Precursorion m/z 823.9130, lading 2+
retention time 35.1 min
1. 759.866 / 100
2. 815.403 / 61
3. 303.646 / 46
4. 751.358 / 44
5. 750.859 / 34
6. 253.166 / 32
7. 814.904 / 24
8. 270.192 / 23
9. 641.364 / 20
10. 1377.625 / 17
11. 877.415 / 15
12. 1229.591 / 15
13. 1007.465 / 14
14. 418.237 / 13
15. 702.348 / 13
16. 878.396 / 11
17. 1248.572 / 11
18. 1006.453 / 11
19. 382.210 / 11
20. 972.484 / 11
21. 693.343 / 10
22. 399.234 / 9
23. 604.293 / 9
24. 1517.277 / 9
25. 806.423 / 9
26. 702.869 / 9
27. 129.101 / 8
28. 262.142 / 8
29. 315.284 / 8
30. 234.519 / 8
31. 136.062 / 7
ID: IRELEEAMAGERDK
Certainty: 0.99
Close rivals: none close
Mods: none
Chemical formula: C67H115N21O25S
Calculated monoisotopic mass: 1645.8094 Da
Mass error: +1.3 ppm
Matched intensity: 62%
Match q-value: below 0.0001
From protein: Lamin-B2 (LMNB2, Q03252)
Position in protein: 335-348
Residues the ladder does not order: I1-R2, L4-E5, A7-M8, G10-E11
Annotated peaks: 262.142 y2+ | 418.237 y3+ | 604.293 y5+ | 877.415 y8+ | 1006.453 y9+ | 1248.572 y11+ | 1377.625 y12+ | 270.192 b2+ | 399.234 b3+ | 641.364 b5+ | 972.484 b8+ | 1229.591 b11+ | 693.343 b12++ | 750.859 b13++ | 129.101 y1-H2O+ | 253.166 b2-NH3+ | 382.210 b3-NH3+ | 814.904 precursor-H2O++ | 815.403 precursor-NH3++ | 751.358 b13++ 13C

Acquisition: The study covers Caenorhabditis elegans and Homo sapiens. Cleaved with trypsin. Measured on Q Exactive HF (HCD).